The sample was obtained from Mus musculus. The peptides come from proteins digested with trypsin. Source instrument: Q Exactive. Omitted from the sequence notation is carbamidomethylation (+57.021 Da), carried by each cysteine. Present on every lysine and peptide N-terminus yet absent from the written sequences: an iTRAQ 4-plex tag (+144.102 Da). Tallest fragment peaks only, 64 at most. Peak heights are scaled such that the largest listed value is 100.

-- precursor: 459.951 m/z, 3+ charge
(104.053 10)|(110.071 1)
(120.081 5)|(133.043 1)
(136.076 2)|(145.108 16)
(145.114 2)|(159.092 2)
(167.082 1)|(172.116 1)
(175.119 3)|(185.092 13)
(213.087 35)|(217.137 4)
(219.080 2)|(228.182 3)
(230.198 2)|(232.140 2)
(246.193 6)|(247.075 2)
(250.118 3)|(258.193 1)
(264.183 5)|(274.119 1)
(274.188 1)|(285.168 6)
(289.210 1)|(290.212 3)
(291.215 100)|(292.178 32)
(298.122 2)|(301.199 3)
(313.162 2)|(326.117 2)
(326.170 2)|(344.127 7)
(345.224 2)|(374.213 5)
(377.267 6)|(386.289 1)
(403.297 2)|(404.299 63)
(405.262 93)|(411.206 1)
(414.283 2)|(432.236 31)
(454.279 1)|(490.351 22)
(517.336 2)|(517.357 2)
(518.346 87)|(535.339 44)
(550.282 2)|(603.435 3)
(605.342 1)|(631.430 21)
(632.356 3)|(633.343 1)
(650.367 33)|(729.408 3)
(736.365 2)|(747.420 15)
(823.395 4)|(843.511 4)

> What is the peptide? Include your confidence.
FLILPDMLK [high, 99%]

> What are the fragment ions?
[(104.05, "immonium M"), (120.08, "immonium F"), (145.11, "whole tag"), (185.09, "int PD-28"), (213.09, "int PD"), (219.08, "int DM-28"), (247.08, "int DM"), (264.18, "a1"), (274.19, "y1-17"), (291.22, "y1"), (292.18, "b1"), (326.17, "int LPD"), (344.13, "int PDM"), (374.21, "y5^2"), (377.27, "a2"), (386.29, "y2-18"), (404.30, "y2"), (405.26, "b2"), (454.28, "p-17^3"), (490.35, "a3"), (518.35, "b3"), (535.34, "y3"), (603.44, "a4"), (631.43, "b4"), (632.36, "y4-18"), (633.34, "y4-17"), (650.37, "y4"), (729.41, "y5-18"), (747.42, "y5"), (843.51, "b6")]

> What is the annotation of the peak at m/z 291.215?
m/z 291.215 corresponds to y1, i.e. the last residue (K), charge 1+.

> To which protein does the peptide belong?
Small nuclear ribonucleoprotein Sm D3 (Snrpd3, P62320), residues 70 to 78.

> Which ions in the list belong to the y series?
y1, y2, y3, y4 and y5.

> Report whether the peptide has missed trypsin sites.
No missed cleavages.